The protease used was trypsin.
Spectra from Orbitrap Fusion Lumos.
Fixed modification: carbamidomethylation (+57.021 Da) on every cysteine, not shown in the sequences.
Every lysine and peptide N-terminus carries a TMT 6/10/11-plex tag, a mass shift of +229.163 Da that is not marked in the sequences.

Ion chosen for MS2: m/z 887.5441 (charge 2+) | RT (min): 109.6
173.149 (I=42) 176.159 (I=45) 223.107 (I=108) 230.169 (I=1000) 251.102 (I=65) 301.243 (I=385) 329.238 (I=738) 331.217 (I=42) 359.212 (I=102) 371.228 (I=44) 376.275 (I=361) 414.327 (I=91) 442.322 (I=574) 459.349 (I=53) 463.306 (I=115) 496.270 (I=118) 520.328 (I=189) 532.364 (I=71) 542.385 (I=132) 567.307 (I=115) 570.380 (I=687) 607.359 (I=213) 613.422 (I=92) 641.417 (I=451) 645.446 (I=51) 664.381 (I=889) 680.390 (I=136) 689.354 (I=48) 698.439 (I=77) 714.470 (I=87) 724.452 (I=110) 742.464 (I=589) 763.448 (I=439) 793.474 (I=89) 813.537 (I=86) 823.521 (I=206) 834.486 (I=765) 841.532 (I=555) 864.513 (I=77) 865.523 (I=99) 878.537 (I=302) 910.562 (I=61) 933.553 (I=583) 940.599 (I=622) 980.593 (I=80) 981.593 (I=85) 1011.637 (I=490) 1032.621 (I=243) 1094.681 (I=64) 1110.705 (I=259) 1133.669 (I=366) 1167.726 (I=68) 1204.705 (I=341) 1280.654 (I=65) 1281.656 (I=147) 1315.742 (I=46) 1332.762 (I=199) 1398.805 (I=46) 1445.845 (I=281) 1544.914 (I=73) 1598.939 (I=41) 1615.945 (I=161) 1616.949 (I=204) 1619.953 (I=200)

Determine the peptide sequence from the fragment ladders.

The precursor m/z of 887.5441 at charge 2+ translates to a neutral mass of 1773.074 Da.

Stepping through the y ions from the C-terminus, beginning from water plus a proton (19.018):
y1 376.275: +357.257 = K(+229.16)
y2 463.306: +87.031 = S
y3 520.328: +57.022 = G
y4 607.359: +87.031 = S
y5 664.381: +57.022 = G
y6 763.448: +99.067 = V
y7 834.486: +71.038 = A
y8 933.553: +99.067 = V
y9 1032.621: +99.068 = V
y10 1133.669: +101.048 = T
y11 1204.705: +71.036 = A
y12 1332.762: +128.057 = Q
y13 1445.845: +113.083 = L/I
Mass difference, last y ion to MH+: 328.24 = V with the terminal +229.16

From the N-terminus, the b series, with one proton (1.007) as its origin:
b1 329.238: +328.231 = V with the terminal +229.16
b2 442.322: +113.084 = L/I
b3 570.380: +128.058 = Q
b4 641.417: +71.037 = A
b5 742.464: +101.047 = T
b6 841.532: +99.068 = V
b7 940.599: +99.067 = V
b8 1011.637: +71.038 = A
b9 1110.705: +99.068 = V
b10 1167.726: +57.021 = G
b? 1398.805: +231.079 = maybe A + C(+57.02); order not shown
Interval from the last b ion to the full peptide (MH+ less H2O): 357.27 = K(+229.16)

Matched to VLQATVVAVGSGSK, 1773.077 Da calc. The ladders do not distinguish L from I.

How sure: 99%
Annotated peaks:
- 230.17: tag ion
- 301.24: a1
- 329.24: b1
- 371.23: internal ATVV
- 376.28: y1
- 414.33: a2
- 442.32: b2
- 463.31: y2
- 520.33: y3
- 542.39: a3
- 570.38: b3
- 607.36: y4
- 613.42: a4
- 641.42: b4
- 664.38: y5
- 714.47: a5
- 724.45: b5-H2O
- 742.46: b5
- 763.45: y6
- 813.54: a6
- 823.52: b6-H2O
- 834.49: y7
- 841.53: b6
- 878.54: parent-H2O^2
- 933.55: y8
- 940.60: b7
- 1011.64: b8
- 1032.62: y9
- 1110.71: b9
- 1133.67: y10
- 1167.73: b10
- 1204.71: y11
- 1315.74: y12-NH3
- 1332.76: y12
- 1398.81: b13
- 1445.85: y13